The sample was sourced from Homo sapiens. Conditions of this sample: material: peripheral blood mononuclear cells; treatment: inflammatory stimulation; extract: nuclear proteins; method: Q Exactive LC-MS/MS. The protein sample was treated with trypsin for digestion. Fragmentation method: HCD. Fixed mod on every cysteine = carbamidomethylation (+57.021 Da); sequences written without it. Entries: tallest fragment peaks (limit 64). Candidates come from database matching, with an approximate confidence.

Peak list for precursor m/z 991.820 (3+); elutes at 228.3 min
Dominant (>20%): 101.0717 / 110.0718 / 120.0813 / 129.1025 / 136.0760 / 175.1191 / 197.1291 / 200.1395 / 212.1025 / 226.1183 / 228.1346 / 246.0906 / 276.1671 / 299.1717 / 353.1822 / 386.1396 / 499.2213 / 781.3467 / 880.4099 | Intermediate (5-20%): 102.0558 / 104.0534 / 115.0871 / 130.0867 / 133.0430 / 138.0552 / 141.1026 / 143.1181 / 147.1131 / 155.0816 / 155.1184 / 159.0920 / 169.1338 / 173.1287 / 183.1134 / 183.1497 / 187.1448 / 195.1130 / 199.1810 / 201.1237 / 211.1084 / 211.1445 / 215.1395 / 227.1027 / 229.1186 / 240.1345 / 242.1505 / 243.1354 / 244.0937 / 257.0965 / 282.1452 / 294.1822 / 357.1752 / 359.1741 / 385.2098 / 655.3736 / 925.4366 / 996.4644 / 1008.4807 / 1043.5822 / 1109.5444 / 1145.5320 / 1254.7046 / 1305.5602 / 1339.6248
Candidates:
* NIAVKEN(deam)LIELMADICHQVFNEDTR, very likely
Mods: deamidation on N7 | Molecular formula: C127H205N35O43S2 | Matched intensity: 49% | Organism: Homo sapiens | Observed mass: 2972.438 Da | Order not fixed by the main ion series: N1-I2, V4-E6, N7-I15, F20-D23
Annotation: 101.07 (immonium Q), 102.06 (immonium E), 104.05 (immonium M), 110.07 (immonium H), 120.08 (immonium F), 133.04 (immonium C(cam)), 175.12 (y1), 200.14 (a2), 201.12 (N(deam)L-CO internal), 211.11 (b2-NH3), 215.14 (IE-CO internal), 228.13 (b2), 229.12 (N(deam)L internal), 243.14 (IE internal), 244.09 (NE internal), 276.17 (y2), 282.15 (b3-NH3), 299.17 (b3), 655.37 (b6), 781.35 (y6), 880.41 (y7), 1008.48 (y8), 1145.53 (y9), 1305.56 (y10)